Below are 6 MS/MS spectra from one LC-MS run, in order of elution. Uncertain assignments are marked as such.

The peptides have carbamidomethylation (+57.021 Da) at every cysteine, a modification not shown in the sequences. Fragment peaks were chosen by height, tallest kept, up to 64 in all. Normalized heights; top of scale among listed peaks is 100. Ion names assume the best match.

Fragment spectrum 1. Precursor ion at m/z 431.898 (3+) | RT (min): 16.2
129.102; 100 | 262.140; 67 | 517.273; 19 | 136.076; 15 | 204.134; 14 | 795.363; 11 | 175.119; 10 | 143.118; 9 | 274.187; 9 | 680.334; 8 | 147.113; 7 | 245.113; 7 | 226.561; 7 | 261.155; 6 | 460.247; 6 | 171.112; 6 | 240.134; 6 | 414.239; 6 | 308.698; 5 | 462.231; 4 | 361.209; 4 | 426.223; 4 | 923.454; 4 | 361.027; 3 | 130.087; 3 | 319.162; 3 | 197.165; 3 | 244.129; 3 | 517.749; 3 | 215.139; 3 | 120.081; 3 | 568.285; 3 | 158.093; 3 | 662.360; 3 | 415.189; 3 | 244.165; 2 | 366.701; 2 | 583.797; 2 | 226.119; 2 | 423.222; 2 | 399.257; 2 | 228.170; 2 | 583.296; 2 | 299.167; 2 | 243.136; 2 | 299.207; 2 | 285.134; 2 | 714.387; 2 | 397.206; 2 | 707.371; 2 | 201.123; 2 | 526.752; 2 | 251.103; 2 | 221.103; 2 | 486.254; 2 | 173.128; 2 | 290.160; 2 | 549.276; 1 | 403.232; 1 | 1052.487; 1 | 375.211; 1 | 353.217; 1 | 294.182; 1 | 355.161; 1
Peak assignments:
y1: 175.119
y2: 274.187
y3: 403.232
y4: 460.247
y5: 517.273
y6: 680.334
y7: 795.363
y8: 923.454
y8^2: 462.231
y9: 1052.487
y9^2: 526.752
y10^2: 583.296
y1-NH3: 158.093
y9-H2O^2: 517.749
b3-H2O: 353.217
b5-NH3^2: 299.167
prec-NH3^3: 426.223
internal IEKD: 486.254
imm(Y): 136.076
y10^2 isotope: 583.797
Suggested sequence: KIEKDYGGEVR
Probability: 99%
Mods: none
From protein: Maltose-binding periplasmic protein (Ferpe_0984, H9UC51)

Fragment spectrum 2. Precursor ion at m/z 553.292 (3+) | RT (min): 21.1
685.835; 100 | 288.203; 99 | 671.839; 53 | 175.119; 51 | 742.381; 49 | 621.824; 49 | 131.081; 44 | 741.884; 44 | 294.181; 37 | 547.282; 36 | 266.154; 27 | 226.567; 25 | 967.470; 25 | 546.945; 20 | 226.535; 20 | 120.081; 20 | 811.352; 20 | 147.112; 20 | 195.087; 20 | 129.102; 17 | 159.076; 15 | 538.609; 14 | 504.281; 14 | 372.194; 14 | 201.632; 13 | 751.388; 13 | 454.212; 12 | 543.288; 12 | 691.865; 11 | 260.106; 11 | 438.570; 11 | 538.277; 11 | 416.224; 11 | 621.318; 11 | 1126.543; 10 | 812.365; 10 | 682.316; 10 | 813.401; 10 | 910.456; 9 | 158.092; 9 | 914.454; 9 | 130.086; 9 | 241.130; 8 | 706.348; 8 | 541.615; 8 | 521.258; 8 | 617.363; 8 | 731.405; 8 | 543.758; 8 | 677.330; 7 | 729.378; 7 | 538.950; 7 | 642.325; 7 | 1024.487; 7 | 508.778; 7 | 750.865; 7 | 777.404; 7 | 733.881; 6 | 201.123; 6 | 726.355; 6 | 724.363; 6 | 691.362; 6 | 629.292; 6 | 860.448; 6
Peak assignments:
y1: 175.119
y2: 288.203
y4: 504.281
y5: 617.363
y6: 731.405
y7: 860.448
y8^2: 508.778
y10^2: 621.824
b2: 159.076
b4: 416.224
b6: 642.325
b9^2: 521.258
b11^2: 621.318
b12^2: 685.835
b13^2: 742.381
y1-NH3: 158.092
y11-NH3^2: 691.362
y12-NH3^2: 741.884
y13-NH3^2: 777.404
b9-NH3: 1024.487
b12-NH3^2: 677.330
a2: 131.081
prec-H2O^3: 547.282
internal LS: 201.123
Suggested sequence: SATRPERENLSEIR
Probability: 99%
Mods: none
From protein: glutamate formimidoyltransferase (Ferpe_1011, H9UC77)

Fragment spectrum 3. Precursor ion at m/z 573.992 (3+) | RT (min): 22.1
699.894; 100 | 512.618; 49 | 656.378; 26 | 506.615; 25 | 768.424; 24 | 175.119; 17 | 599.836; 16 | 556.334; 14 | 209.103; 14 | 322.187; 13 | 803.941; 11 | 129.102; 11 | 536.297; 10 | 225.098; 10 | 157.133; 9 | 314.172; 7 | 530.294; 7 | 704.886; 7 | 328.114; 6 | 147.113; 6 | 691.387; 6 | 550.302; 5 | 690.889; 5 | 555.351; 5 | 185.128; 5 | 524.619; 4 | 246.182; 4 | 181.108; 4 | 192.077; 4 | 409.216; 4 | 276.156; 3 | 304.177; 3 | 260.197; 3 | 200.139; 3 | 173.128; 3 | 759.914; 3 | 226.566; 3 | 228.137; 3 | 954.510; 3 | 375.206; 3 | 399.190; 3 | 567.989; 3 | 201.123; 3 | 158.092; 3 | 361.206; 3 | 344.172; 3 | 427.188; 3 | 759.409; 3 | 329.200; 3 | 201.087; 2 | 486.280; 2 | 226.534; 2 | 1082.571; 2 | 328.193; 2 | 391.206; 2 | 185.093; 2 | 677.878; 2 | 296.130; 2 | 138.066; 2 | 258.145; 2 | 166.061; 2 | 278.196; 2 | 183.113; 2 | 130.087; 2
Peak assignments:
y1: 175.119
y9^2: 550.302
y10^2: 599.836
y11^2: 656.378
y12^2: 699.894
y13^2: 768.424
y13^3: 512.618
y14^2: 803.941
y14^3: 536.297
b2: 185.128
b3: 322.187
b4: 409.216
y1-NH3: 158.092
y8-NH3: 954.510
y9-NH3: 1082.571
y12-H2O^2: 690.889
y12-NH3^2: 691.387
y13-NH3^2: 759.914
b3-H2O: 304.177
b4-H2O: 391.206
a2: 157.133
prec-H2O^3: 567.989
internal SI-CO: 173.128
internal AH-CO: 181.108
internal SI-H2O: 183.113
internal VQ-CO: 200.139
internal SI: 201.123
internal AH: 209.103
internal HS: 225.098
internal VQ: 228.137
Suggested sequence: IAHSIVQNRPINTTR
Probability: 99%
Mods: none
From protein: Ribosomal RNA small subunit methyltransferase H (rsmH, H9UF14)

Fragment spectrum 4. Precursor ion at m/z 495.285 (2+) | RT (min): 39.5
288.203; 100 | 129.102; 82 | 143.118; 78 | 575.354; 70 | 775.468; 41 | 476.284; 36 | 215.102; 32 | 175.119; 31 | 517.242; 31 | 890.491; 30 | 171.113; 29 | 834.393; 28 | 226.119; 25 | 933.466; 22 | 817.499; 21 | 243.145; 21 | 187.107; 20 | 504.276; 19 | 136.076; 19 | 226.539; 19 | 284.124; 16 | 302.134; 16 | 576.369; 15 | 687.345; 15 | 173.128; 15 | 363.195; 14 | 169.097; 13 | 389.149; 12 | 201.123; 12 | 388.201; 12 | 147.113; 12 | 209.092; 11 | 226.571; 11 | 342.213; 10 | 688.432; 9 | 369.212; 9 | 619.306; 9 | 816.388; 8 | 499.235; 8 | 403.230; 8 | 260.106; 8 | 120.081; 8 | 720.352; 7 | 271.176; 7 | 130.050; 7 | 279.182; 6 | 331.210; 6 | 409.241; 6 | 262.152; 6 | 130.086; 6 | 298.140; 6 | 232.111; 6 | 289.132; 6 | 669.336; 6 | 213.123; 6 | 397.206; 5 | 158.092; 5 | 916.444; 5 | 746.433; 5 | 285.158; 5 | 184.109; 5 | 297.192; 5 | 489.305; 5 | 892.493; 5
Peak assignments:
y1: 175.119
y2: 262.152
y3: 363.195
y4: 476.284
y5: 575.354
y6: 688.432
y7: 775.468
y8: 890.491
b2: 215.102
b3: 302.134
y1-NH3: 158.092
b3-H2O: 284.124
b4-H2O: 397.206
a2: 187.107
Suggested sequence: VDSIVITSR
Probability: 99%
Mods: none
From protein: Membrane protein insertase YidC (yidC, H9UCU1)

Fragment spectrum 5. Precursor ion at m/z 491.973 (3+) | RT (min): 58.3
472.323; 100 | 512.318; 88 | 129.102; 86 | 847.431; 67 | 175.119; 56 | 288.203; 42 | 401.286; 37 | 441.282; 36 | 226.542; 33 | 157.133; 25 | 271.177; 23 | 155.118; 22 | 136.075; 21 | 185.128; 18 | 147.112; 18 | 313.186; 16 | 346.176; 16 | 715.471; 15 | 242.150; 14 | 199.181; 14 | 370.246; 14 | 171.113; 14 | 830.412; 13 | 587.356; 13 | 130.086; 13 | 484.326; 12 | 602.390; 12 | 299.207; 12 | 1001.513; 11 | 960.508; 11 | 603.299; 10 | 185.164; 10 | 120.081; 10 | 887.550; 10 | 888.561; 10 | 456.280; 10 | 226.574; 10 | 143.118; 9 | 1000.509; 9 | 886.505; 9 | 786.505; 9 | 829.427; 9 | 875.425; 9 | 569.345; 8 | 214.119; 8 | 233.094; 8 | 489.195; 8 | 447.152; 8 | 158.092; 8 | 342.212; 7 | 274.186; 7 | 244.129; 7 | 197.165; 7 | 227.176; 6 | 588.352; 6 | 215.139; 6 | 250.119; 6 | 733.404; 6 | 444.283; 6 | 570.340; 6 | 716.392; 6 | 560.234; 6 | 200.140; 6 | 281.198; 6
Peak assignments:
y1: 147.112
y5: 602.390
y6: 715.471
y7: 786.505
y8: 887.550
y8^2: 444.283
b5: 587.356
y1-H2O: 129.102
y1-NH3: 130.086
b5-H2O: 569.345
b5-NH3: 570.340
y8 isotope: 888.561
Suggested sequence: KLLTMTALDKVIK
Probability: 90%
Mods: none
From protein: Anti-sigma factor antagonist (Ferpe_0995, H9UC61)

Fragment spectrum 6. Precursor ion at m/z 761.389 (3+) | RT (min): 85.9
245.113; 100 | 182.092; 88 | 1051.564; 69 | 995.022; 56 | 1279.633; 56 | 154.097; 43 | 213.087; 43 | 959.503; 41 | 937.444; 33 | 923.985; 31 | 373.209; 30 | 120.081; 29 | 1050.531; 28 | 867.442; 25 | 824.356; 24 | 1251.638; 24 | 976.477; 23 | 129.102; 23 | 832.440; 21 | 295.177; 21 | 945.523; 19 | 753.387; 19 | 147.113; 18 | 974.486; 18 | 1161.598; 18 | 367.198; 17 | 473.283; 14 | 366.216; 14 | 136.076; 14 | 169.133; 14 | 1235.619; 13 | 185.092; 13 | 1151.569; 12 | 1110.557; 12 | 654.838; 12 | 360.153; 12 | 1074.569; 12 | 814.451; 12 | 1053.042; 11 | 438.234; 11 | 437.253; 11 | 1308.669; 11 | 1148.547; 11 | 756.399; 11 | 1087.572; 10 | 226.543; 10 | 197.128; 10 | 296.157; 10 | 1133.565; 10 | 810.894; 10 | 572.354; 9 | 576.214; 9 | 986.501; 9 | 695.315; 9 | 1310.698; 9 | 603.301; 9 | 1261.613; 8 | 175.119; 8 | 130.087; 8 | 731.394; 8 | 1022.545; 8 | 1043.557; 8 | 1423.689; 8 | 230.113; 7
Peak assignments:
y1: 147.113
y9: 976.477
b10: 1110.557
y1-H2O: 129.102
y1-NH3: 130.087
y7-H2O: 756.399
b18-H2O^2: 974.486
imm(F): 120.081
Suggested sequence: AGIDIHVFEQPVAMNDVEGLK
Probability: 60%
Other candidates: HGVPFGASVTATRMNHDIIMK, probability 5%
Another sequence also explains some of the peaks.

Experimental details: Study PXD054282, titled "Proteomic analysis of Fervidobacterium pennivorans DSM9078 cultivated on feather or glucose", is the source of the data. Organism(s): Fervidobacterium pennivorans DSM 9078. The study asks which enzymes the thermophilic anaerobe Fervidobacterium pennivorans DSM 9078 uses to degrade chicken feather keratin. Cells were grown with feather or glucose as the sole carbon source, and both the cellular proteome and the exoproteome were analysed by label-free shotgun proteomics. Recorded for this sample: strain: DSM 9078; genome: CP003260. Peptides were produced with trypsin as the protease. Data acquired on Orbitrap Exploris 480.